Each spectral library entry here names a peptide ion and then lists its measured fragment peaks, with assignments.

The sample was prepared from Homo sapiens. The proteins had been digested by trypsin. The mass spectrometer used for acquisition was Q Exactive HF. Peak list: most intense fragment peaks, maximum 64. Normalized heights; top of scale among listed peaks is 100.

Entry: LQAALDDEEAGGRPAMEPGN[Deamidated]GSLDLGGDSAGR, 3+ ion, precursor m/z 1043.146
110.071; 14 / 115.086; 6 / 115.841; 100 / 115.952; 91 /
120.080; 11 / 126.055; 9 / 129.102; 16 / 131.118; 21 /
136.076; 37 / 138.055; 25 / 155.082; 7 [internal PG] / 158.093; 6 [y1-NH3] /
168.065; 11 / 175.119; 66 [y1] / 204.087; 18 / 225.124; 10 [b2-NH3] /
242.150; 42 [b2] / 272.137; 11 / 289.163; 6 / 299.138; 6 /
313.188; 23 [b3] / 384.226; 11 [b4] / 385.219; 10 / 390.211; 12 [y4] /
397.136; 7 / 402.245; 6 / 415.145; 40 / 498.305; 6 /
510.216; 6 / 528.230; 40 / 619.286; 10 [y7] / 641.316; 24 /
687.326; 16 [y15 2+] / 732.364; 23 [y8] / 754.399; 10 / 847.389; 6 [y9] /
930.426; 7 / 936.448; 6 / 985.459; 6 [b9] / 994.406; 7 /
1008.493; 6 / 1011.475; 7 / 1012.545; 10 / 1022.486; 6 /
1024.540; 23 / 1025.539; 38 / 1033.999; 10 / 1034.503; 13 /
1036.479; 13 [y22 2+] / 1071.988; 16 [y23 2+] / 1104.528; 36 [y12] / 1136.529; 14 [y24 2+] /
1137.015; 10 / 1201.021; 15 [y25 2+] / 1201.545; 17 [y13-H2O] / 1258.564; 25 [y26 2+] /
1316.067; 34 [y27 2+] / 1372.609; 32 [y28 2+] / 1381.142; 7 / 1381.622; 7 /
1408.128; 24 [y29 2+] / 1443.643; 55 [y30 2+] / 1527.625; 6 / 1782.722; 7
Confidence in the match: good, 95%

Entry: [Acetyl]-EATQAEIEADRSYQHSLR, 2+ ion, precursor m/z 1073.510
110.071; 6 [imm. H] / 118.280; 3 / 118.335; 5 / 118.391; 3 /
119.280; 34 / 119.324; 3 / 119.336; 46 / 119.392; 19 /
138.055; 6 / 175.119; 29 [y1] / 225.085; 3 [b2-H2O] / 243.097; 3 [b2] /
288.203; 3 [y2] / 326.134; 3 [b3-H2O] / 375.236; 4 [y3] / 454.193; 4 [b4-H2O] /
472.206; 4 [b4] / 512.296; 5 [y4] / 523.778; 38 / 525.232; 3 [b5-H2O] /
543.241; 8 [b5] / 616.809; 14 [y10 2+] / 640.351; 3 [y5] / 641.867; 22 /
672.285; 8 [b6] / 737.873; 16 [y12 2+] / 803.410; 3 [y6] / 837.912; 3 [y14 2+] /
890.437; 6 [y7] / 929.912; 3 [b16 2+] / 930.411; 3 [b16 2+ isotope] / 987.480; 3 /
987.983; 15 [y17 2+] / 995.464; 3 / 1014.995; 11 / 1029.504; 4 /
1042.502; 3 / 1043.501; 9 / 1046.547; 12 [y8] / 1047.534; 6 /
1051.518; 6 / 1052.006; 9 / 1055.508; 6 / 1056.004; 11 /
1056.492; 12 / 1057.524; 3 / 1058.498; 6 / 1064.515; 64 [precursor-H2O 2+] /
1065.004; 100 [precursor-NH3 2+] / 1065.970; 17 / 1144.568; 4 / 1215.604; 6 /
1243.645; 3 / 1256.560; 3 [b11] / 1344.626; 8 [y11-NH3] / 1457.732; 5 /
1458.715; 3 / 1586.758; 5 [y13-NH3] / 1634.710; 4 [b14] / 1635.735; 3 /
1657.790; 4 [y14-NH3] / 1971.881; 5 [b17] / 1972.917; 5 / 1990.891; 3
Confidence in the match: good, 85%